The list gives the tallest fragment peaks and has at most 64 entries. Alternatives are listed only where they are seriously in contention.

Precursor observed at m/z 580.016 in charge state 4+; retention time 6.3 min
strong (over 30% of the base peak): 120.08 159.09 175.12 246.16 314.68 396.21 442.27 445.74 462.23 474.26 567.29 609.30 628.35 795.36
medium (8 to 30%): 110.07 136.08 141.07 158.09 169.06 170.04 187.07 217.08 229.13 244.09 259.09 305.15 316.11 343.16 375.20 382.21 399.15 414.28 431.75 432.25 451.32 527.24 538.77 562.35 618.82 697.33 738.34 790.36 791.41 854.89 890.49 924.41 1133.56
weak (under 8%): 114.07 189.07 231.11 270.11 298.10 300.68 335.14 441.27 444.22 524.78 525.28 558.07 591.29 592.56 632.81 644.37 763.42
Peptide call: (tmtpro)-HWYVGEGMEEGEFSEAR, 0.99
Modifications: a TMTpro tag on the N-terminus; Formula: C96[13C]7H146N24[15N]2O33S; Calculated monoisotopic mass: 2316.0442 Da; Bond coverage: 16 of 16; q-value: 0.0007; Order not shown by the fragments: none
Peaks accounted for:
175.12: y1+
246.16: y2+
375.20: y3+
462.23: y4+
609.30: y5+
305.15: y5++
738.34: y6+
795.36: y7+
924.41: y8+
442.27: b1+
628.35: b2+
314.68: b2++
791.41: b3+
396.21: b3++
890.49: b4+
445.74: b4++
474.26: b5++
538.77: b6++
1133.56: b7+
567.29: b7++
632.81: b8++
697.33: b9++
790.36: b11++
854.89: b12++
158.09: y1-NH3+
229.13: y2-NH3+
444.22: y4-H2O+
591.29: y5-H2O+
414.28: a1+
763.42: a3+
169.06: int. GE-H2O
187.07: int. GE
189.07: int. GM
217.08: int. SE
244.09: int. GEG
259.09: int. EE
298.10: int. EEG-H2O
316.11: int. EEG
343.16: int. VGEG
110.07: Imm-H
120.08: Imm-F
136.08: Imm-Y
159.09: Imm-W

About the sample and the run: This one is from Homo sapiens. The sample: run type: fraction series; material: spinal cord tissue; extract: high-pH reversed-phase peptide fraction; fraction: 43. Digestion of the proteins employed trypsin. The measurements used Orbitrap Astral as the mass spectrometer and HCD for fragmentation.